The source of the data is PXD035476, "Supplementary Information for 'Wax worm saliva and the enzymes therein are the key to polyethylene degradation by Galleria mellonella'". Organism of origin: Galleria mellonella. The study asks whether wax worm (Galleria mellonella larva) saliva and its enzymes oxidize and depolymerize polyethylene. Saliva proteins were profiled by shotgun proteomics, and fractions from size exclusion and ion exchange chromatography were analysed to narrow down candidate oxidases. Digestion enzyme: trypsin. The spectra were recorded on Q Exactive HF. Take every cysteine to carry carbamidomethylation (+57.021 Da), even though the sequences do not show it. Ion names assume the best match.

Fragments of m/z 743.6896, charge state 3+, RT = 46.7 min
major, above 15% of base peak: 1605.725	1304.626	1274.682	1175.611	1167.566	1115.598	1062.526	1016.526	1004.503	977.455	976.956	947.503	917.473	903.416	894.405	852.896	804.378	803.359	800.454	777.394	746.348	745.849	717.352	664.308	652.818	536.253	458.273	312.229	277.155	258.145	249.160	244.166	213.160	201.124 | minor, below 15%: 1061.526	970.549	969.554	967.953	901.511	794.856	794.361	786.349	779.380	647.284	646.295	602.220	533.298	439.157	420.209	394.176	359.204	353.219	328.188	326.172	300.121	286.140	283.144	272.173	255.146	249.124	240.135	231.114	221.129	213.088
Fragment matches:
mz,ion
272.173,y(2) +PR
359.204,y(3) +S
458.273,y(4) +V
717.352,y(7) +GSD
804.378,y(8) +S
917.473,y(9) +L
1004.503,y(10) +S
1167.566,y(11) +Y
1304.626,y(12) +H
652.818,y(12)++
745.849,y(14)++ +GE
1605.725,y(15) +N[+0.9840]
803.359,y(15)++
852.896,y(16)++ +V
903.416,y(17)++ +T
976.956,y(18)++ +F
277.155,b(2) +IY
255.146,y(2)-NH3
221.129,y(4)-NH3++
794.361,y(15)-H2O++
794.856,y(15)-NH3++
967.953,y(18)-H2O++
249.160,a(2)
201.124,int TV
231.114,int FT-H2O
240.135,int LSG-H2O
249.124,int FT
258.145,int LSG
439.157,int N[+0.9840]GEH
746.348,y(14)++ 13C
977.455,y(18)++ 13C
Assignment: IYFTVN[+0.9840]GEHYSLSGSDVSPR [almost certain, 98%]
Formula: C99H145N25O34; Calculated monoisotopic mass: 2228.0386 Da; Precursor error: +3.8 ppm; Cleavages seen: 14 of 19; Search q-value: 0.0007